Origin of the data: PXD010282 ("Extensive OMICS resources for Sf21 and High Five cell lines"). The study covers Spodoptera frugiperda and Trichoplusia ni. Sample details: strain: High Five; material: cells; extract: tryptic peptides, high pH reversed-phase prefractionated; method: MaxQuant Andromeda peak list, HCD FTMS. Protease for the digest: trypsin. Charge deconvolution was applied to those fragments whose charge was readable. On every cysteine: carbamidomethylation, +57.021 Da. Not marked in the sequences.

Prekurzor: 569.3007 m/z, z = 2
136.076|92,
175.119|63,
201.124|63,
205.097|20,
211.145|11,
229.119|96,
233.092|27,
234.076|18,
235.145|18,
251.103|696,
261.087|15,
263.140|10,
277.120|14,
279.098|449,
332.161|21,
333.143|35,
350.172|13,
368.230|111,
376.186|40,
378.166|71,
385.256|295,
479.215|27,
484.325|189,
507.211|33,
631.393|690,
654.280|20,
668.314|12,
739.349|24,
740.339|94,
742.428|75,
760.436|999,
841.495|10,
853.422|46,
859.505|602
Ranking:
1) N[Deamidated]YVEFVPLR 0.98
Modifications: deamidation on N1
Chemical formula: C54H80N12O15
Monoisotopic mass: 1136.5866 Da
Precursor mass error: +0.2 ppm
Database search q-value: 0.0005
Protein: H(+)-transporting two-sector ATPase (LOC113496116, A0A7E5VRS4)
Location: 468-476
Precursor neutral mass: 1136.587 Da
Residues whose order the peaks leave open: N1-Y2, P7-L8
Fragment matches: y1 = 175.119, y3 = 385.256, y4 = 484.325, y5 = 631.393, y6 = 760.436, y7 = 859.505, b2 = 279.098, b3 = 378.166, b4 = 507.211, b5 = 654.280, y3-NH3 = 368.230, y6-H2O = 742.428, y7-H2O = 841.495, b2-H2O = 261.087, a2 = 251.103, a3 = 350.172, a4 = 479.215, internal VE-CO = 201.124, internal PL = 211.145, internal VE = 229.119, internal YV-CO = 235.145, internal YV = 263.140, internal EF = 277.120, internal VEF = 376.186, imm(Y) = 136.076